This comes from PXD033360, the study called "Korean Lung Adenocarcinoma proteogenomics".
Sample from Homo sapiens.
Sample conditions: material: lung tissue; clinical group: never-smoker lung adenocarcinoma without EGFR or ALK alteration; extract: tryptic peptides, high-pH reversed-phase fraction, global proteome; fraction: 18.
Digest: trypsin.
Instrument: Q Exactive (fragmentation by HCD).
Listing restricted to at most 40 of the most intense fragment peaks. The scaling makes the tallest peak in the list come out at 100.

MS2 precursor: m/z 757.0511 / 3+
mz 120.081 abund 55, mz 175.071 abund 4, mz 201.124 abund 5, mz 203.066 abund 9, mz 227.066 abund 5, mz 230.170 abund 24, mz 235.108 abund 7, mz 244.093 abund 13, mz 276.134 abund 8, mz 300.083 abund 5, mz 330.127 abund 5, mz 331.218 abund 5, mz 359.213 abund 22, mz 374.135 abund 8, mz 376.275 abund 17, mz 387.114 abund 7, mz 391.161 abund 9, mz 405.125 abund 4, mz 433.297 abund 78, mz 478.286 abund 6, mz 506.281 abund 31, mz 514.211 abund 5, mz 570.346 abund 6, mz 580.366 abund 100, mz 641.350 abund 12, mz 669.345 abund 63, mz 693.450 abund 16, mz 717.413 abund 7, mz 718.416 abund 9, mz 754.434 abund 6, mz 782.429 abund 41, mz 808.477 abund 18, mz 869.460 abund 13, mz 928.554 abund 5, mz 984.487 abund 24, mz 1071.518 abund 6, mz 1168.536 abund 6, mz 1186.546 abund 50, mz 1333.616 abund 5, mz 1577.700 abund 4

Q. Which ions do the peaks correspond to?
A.
| m/z | ion |
|---|---|
| 376.275 | y(1) +K[+229.1629] |
| 433.297 | y(2) +G |
| 580.366 | y(3) +F |
| 693.450 | y(4) +I |
| 808.477 | y(5) +D |
| 359.213 | b(1) +[+229.1629]-E |
| 506.281 | b(2) +F |
| 669.345 | b(3) +Y |
| 782.429 | b(4) +L |
| 869.460 | b(5) +S |
| 984.487 | b(6) +D |
| 1071.518 | b(7) +S |
| 1186.546 | b(8) +D |
| 1333.616 | b(9) +F |
| 1168.536 | b(8)-H2O |
| 331.218 | a(1) |
| 478.286 | a(2) |
| 641.350 | a(3) |
| 754.434 | a(4) |
| 175.071 | int(SD-CO) |
| 201.124 | int(LS) |
| 203.066 | int(SD) |
| 244.093 | int(QD) |
| 276.134 | int(FQ) |
| 391.161 | int(DFQ) |
| 405.125 | int(SDSD) |
| 120.081 | F immonium |
| 230.170 | tag ion |

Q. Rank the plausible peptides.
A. [+229.1629]-EFYLSDSDFQDIFGK[+229.1629] - almost certain

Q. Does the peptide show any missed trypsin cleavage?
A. The peptide contains none.